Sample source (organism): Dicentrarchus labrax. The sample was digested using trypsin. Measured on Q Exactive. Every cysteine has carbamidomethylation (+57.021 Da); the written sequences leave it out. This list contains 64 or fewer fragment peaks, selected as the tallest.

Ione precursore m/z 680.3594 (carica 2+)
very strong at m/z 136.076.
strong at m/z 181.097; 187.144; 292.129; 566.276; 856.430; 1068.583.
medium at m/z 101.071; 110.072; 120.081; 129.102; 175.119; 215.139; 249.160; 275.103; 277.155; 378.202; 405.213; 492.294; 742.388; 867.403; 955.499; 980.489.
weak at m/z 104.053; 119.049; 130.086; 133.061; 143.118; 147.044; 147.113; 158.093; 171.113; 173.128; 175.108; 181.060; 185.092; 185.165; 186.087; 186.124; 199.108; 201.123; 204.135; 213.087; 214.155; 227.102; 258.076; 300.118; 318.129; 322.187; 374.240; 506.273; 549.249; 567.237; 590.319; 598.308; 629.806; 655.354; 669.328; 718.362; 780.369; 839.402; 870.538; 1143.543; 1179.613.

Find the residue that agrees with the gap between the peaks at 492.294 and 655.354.
Gap: 163.060 | Match: tyrosine (Y) | Residue mass: 163.063

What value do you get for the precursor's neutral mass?
1358.704 Da, from (m/z − 1.00728) × 2.

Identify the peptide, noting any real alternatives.
YQLVNSYGLFR (very high, 99%)

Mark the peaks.
136.08 (immonium Y); 292.13 (b2); 1068.58 (y9); 856.43 (y7); 955.50 (y8); 175.12 (y1); 405.21 (b3); 120.08 (immonium F); 742.39 (y6); 101.07 (immonium Q); 275.10 (b2-NH3); 492.29 (y4); 839.40 (y7-NH3); 143.12 (internal-GL-CO); 655.35 (y5); 171.11 (internal-GL); 158.09 (y1-NH3); 322.19 (y2); 1179.61 (y10-NH3)

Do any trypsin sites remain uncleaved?
Missed sites: 0.